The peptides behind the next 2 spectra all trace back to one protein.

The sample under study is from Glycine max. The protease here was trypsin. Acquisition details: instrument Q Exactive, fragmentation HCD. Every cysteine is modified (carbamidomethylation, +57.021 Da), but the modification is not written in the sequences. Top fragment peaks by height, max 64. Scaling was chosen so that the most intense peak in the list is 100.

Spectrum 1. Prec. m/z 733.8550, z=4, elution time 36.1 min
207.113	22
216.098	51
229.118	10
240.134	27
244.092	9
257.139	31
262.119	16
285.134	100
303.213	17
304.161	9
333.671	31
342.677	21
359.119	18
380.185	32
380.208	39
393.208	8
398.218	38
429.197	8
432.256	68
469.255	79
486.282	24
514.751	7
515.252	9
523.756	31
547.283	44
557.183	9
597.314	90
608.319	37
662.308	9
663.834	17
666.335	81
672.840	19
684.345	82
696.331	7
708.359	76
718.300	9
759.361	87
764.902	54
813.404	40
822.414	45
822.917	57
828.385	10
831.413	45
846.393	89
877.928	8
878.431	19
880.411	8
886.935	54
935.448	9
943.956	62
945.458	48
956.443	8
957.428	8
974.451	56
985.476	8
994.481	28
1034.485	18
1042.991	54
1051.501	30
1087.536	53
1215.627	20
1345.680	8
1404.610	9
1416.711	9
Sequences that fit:
1) HFLAQSFNTNEDIAEKLQSPDDERK (prob. 0.99)
Assignments:
207.113	22	?
216.098	51	int. QS
229.118	10	int. DI
240.134	27	?
244.092	9	int. NE
257.139	31	a2
262.119	16	int. FN
285.134	100	b2
303.213	17	y2
304.161	9	?
333.671	31	b6-H2O++
342.677	21	b6++
359.119	18	int. NED
380.185	32	y6++
380.208	39	b3-H2O
393.208	8	?
398.218	38	b3
429.197	8	int. EDIA
432.256	68	y3
469.255	79	b4
486.282	24	?
514.751	7	b9-H2O++
515.252	9	b9-H2O++ isotope
523.756	31	b9++
547.283	44	y4
557.183	9	?
597.314	90	b5
608.319	37	y10++
662.308	9	y5
663.834	17	y11-H2O++
666.335	81	b6-H2O
672.840	19	y11++
684.345	82	b6
696.331	7	?
708.359	76	y12++
718.300	9	?
759.361	87	y6
764.902	54	y13++
813.404	40	b7-H2O
822.414	45	y14++
822.917	57	y14++ isotope
828.385	10	y7-H2O
831.413	45	b7
846.393	89	y7
877.928	8	y15-H2O++
878.431	19	?
880.411	8	?
886.935	54	y15++
935.448	9	y16-NH3++
943.956	62	y16++
945.458	48	b8
956.443	8	y8-H2O
957.428	8	y8-NH3
974.451	56	y8
985.476	8	y17-H2O++
994.481	28	y17++
1034.485	18	?
1042.991	54	y18-NH3++
1051.501	30	y18++
1087.536	53	y9
1215.627	20	y10
1345.680	8	?
1404.610	9	b12
1416.711	9	?

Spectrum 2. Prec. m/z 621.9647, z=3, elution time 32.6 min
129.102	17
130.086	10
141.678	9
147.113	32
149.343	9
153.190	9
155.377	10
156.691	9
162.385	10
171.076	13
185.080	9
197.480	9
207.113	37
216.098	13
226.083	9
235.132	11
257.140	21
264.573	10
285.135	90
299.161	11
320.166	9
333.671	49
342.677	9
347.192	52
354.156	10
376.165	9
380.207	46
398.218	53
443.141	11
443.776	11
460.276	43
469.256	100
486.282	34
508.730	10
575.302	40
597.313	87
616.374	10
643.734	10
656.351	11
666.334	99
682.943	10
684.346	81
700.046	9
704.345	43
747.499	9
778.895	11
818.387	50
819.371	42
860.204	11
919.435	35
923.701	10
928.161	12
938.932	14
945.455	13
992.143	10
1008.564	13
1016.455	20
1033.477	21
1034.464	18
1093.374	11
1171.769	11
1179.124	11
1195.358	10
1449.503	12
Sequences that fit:
1) HFLAQSFNTNEDIAEK (prob. 0.99)
Assignments:
129.102	17	y1-H2O
130.086	10	y1-NH3
141.678	9	?
147.113	32	y1
149.343	9	?
153.190	9	?
155.377	10	?
156.691	9	?
162.385	10	?
171.076	13	?
185.080	9	?
197.480	9	?
207.113	37	?
216.098	13	int. QS
226.083	9	?
235.132	11	b4++
257.140	21	a2
264.573	10	?
285.135	90	b2
299.161	11	b5++
320.166	9	?
333.671	49	b6-H2O++
342.677	9	b6++
347.192	52	y3
354.156	10	?
376.165	9	?
380.207	46	b3-H2O
398.218	53	b3
443.141	11	?
443.776	11	?
460.276	43	y4
469.256	100	b4
486.282	34	?
508.730	10	y9-NH3++
575.302	40	y5
597.313	87	b5
616.374	10	?
643.734	10	?
656.351	11	a6
666.334	99	b6-H2O
682.943	10	?
684.346	81	b6
700.046	9	?
704.345	43	y6
747.499	9	?
778.895	11	?
818.387	50	y7
819.371	42	?
860.204	11	?
919.435	35	y8
923.701	10	?
928.161	12	?
938.932	14	?
945.455	13	b8
992.143	10	?
1008.564	13	?
1016.455	20	y9-NH3
1033.477	21	y9
1034.464	18	?
1093.374	11	?
1171.769	11	?
1179.124	11	?
1195.358	10	?
1449.503	12	?

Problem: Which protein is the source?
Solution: Glycinin G4 (GY4, P02858).

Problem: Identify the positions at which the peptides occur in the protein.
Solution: HFLAQSFNTNEDIAEK (236-251), HFLAQSFNTNEDIAEKLQSPDDERK (236-260).

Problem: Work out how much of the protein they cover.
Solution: Covered residues: 25/563 (4%).